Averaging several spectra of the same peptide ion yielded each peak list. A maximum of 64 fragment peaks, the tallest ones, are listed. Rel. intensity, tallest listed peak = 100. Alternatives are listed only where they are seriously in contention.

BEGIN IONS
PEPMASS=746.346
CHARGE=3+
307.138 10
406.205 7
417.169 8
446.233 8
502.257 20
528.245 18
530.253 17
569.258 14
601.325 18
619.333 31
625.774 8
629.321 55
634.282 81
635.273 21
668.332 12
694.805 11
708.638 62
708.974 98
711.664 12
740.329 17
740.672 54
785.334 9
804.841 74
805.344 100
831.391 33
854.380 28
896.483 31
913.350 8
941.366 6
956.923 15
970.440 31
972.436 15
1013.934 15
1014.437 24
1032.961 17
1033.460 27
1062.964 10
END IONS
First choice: LPDGFVPEDPDSHYVYVC[+57.0215]K
Reliability: very high
Calculated mass: 2236.0147 Da; Intensity explained: 77%; Cleavages seen: 11 of 18; Order taken from the database: D3-F5, P7-D9, P10-D11, S12-H13, C18-K19
Fragment assignments:
y2 307.14
y3 406.21
int(PDGF) 417.17
a5 502.26
y8(2+) 528.25
b5 530.25
y4 569.26
a6 601.33
y10-NH3(2+) 625.77
b6 629.32
y10(2+) 634.28
y5 668.33
b13-H2O(2+) 694.81
y18(3+) 708.64
y18(3+) 13C 708.97
p-H2O(3+) 740.33
b14(2+) 785.33
y13(2+) 804.84
y13(2+) 13C 805.34
y6 831.39
y14(2+) 854.38
b17-H2O(2+) 956.92
b9 970.44
y17(2+) 1013.93
y17(2+) 13C 1014.44

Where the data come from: Sample species: Zea mays. Fragmentation by CID.